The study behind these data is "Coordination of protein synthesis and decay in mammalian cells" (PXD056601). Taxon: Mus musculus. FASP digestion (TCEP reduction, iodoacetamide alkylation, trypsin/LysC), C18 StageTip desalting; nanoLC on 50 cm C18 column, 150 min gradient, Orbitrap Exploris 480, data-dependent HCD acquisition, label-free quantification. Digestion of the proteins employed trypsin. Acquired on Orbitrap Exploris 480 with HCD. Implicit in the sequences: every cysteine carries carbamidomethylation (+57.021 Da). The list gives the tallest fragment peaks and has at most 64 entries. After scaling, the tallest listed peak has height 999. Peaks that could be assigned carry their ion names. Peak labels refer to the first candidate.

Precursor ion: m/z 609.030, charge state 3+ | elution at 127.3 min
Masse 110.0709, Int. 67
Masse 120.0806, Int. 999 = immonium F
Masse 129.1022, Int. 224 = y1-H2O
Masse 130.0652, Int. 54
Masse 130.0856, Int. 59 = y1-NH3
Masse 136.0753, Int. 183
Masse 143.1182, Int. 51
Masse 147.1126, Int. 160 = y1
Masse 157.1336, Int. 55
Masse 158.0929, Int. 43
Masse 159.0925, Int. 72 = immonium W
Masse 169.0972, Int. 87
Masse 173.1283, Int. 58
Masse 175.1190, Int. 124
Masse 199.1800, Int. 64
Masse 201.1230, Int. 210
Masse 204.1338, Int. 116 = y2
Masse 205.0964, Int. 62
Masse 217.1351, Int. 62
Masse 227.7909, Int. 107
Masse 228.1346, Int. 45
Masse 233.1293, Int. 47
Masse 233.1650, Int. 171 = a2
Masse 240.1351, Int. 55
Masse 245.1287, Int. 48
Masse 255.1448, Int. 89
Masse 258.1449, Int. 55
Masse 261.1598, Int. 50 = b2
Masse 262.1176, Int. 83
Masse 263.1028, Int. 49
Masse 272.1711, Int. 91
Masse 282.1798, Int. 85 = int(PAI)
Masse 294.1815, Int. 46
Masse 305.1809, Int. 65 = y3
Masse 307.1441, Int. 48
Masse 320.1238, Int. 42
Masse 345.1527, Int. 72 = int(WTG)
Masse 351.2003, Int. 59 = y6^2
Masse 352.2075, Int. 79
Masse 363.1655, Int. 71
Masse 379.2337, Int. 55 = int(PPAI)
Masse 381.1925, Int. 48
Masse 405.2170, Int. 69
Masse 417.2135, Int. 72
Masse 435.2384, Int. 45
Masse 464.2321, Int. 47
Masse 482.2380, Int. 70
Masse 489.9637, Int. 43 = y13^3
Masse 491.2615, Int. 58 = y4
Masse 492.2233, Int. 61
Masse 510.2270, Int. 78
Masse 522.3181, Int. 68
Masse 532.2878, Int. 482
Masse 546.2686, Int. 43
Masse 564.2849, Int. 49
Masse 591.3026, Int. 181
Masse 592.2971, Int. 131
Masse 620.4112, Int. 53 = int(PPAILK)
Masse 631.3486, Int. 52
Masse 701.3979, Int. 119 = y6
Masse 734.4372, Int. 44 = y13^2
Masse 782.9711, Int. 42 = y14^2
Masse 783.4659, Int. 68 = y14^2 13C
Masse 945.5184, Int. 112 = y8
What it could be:
  LFPPAILKPFPLWTGK	secure, 99%
PTMs: none | Monoisotopic mass: 1824.0702 Da | Share of listed intensity explained: 43% | From protein: DNA-directed RNA polymerase I subunit RPA1 (Polr1a, O35134) | Residues: 677-692 | Protein's organism: Mus musculus | Observed mass: 1824.068 Da | Order not shown by the fragments: L1-F2, P4-K8, P9-F10, P11-L12